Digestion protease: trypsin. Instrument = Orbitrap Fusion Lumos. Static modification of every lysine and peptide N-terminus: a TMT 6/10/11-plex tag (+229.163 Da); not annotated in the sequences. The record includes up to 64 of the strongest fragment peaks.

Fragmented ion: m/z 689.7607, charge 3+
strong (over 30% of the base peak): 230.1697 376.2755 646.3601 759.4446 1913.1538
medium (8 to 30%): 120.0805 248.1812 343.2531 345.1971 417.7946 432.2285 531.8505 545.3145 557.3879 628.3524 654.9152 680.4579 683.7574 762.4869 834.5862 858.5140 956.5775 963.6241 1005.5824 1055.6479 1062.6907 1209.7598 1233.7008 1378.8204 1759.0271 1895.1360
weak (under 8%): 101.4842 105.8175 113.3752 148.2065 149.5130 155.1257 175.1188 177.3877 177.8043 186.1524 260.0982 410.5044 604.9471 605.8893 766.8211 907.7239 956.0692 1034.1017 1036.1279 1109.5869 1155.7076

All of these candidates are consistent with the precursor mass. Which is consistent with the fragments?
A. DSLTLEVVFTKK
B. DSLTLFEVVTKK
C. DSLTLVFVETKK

C
Matched b and y ion counts: 10 for A, 10 for B and 16 for C.

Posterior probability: 99%
Identified fragments: 230.1697 (tag ion); 759.4446 (b5); 646.3601 (b4); 376.2755 (y1); 858.5140 (b6); 1209.7598 (y6); 963.6241 (y4); 345.1971 (b1); 432.2285 (b2); 834.5862 (y3); 545.3145 (b3); 1005.5824 (b7); 531.8505 (y5(2+)); 1062.6907 (y5); 628.3524 (b4-18); 1233.7008 (b9); 654.9152 (y7(2+)); 417.7946 (y3(2+)); 120.0805 (Imm-F); 683.7574 (precursor-18(3+))